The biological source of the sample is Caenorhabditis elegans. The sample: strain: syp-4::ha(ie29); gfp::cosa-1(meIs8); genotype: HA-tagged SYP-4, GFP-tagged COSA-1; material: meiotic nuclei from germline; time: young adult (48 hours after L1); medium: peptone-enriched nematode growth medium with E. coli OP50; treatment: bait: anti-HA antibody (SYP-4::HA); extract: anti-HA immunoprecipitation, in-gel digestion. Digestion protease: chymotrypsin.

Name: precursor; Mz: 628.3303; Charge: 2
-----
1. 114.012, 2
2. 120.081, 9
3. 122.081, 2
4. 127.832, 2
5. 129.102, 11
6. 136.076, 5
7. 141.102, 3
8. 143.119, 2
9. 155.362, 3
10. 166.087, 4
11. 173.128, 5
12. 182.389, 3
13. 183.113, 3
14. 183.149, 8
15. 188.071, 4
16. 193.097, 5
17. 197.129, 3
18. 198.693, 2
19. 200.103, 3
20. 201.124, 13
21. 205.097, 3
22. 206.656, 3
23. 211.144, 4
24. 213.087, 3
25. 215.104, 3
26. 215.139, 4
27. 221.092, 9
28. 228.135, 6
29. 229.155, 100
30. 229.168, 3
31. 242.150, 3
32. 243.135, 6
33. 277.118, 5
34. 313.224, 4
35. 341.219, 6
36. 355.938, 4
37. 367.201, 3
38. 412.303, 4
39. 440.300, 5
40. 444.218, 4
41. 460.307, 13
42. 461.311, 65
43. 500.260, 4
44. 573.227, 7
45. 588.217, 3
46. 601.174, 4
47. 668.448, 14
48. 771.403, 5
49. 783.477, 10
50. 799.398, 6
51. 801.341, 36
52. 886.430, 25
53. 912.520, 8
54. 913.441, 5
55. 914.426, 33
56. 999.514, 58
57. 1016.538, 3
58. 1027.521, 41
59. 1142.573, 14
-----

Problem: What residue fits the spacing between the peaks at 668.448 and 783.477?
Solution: The difference is 115.029, which corresponds to aspartate (D), residue mass 115.027.

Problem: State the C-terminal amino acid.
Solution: L/I, leucine or isoleucine.

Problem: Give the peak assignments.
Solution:
229.155,y2
801.341,b7
914.426,b8
886.430,a8
1142.573,y10
668.448,y6
201.124,a2
783.477,y7
912.520,y8
440.300,internal-GRLI
211.144,y2-18
588.217,b5

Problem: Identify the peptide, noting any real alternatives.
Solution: LDDEDGRLIPL, 0.99

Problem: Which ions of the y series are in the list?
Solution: y2, y6, y7, y8 and y10.

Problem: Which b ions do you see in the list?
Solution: b5, b7 and b8.

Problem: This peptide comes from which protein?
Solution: Protein isy-1 (isy-1, Q20716), residues 165 to 175.

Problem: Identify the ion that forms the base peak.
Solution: m/z 229.155 is due to y2, that is, the last 2 residues (PL), charge 1+.